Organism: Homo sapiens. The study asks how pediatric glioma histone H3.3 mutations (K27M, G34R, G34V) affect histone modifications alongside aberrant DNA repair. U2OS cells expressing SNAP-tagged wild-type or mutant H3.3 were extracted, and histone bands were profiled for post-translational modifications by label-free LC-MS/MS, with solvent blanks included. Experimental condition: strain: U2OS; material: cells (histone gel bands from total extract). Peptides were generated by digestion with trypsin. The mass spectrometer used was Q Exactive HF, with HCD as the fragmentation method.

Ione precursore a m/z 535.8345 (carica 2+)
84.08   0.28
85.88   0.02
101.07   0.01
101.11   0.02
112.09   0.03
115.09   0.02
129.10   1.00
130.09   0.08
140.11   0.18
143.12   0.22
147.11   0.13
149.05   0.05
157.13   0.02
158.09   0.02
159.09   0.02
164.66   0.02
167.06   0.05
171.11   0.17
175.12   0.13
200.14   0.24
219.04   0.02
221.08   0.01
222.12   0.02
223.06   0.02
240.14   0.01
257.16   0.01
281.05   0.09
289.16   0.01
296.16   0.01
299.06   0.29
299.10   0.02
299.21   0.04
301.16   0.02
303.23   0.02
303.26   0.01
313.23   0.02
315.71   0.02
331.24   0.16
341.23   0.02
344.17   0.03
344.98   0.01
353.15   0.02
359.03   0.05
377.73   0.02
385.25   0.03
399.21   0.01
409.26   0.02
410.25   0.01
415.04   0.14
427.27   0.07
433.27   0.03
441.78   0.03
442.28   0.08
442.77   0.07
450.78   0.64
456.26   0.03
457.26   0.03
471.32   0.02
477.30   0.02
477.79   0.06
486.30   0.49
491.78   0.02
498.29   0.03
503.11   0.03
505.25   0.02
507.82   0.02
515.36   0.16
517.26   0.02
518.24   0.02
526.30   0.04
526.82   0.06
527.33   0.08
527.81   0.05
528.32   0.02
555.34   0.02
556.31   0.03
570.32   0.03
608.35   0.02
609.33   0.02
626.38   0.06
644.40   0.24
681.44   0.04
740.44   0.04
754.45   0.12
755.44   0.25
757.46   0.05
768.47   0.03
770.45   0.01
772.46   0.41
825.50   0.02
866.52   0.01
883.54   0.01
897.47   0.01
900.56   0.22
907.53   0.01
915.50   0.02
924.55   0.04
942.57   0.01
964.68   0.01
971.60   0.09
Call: KGLQELK(+56.03)AK [75%]; alternatively KGLQELAK(+56.03)K [10%]
The order of two neighbouring residues is in doubt.
Neutral mass: 1069.654 Da
Ions assigned (top candidate):
147.11 y1
515.36 y4
644.40 y5
772.46 y6
942.57 y8
299.21 b3
427.27 b4
556.31 b5
924.55 b8
129.10 y1-H2O
130.09 y1-NH3
200.14 y2-H2O
385.25 y3-NH3
754.45 y6-H2O
755.44 y6-NH3
377.73 y6-H2O²⁺
409.26 b4-H2O
907.53 b8-NH3
101.11 a1
526.82 precursor-H2O²⁺
527.33 precursor-NH3²⁺
84.08 Imm-K-NH3
101.07 Imm-Q